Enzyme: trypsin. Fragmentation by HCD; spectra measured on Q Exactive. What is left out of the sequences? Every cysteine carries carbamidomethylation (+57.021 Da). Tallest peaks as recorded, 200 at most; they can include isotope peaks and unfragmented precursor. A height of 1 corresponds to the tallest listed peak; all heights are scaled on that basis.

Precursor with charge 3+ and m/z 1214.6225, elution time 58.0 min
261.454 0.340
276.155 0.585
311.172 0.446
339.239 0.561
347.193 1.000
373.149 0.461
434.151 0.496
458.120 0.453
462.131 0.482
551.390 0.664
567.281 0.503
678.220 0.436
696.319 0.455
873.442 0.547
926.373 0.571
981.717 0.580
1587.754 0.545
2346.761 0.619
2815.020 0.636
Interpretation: LVKPLPADKFNTVFGEWILIEAFSDDEGYAEK
Assignment confidence: 0.60
Precursor neutral mass: 3640.846 Da
Matched peaks:
y2 +EK: 276.155
y3 +A: 347.193
y5 +GY: 567.281
y6 +E: 696.319
y8 +DD: 926.373
b5: 551.390
internal KPL: 339.239
internal GEW: 373.149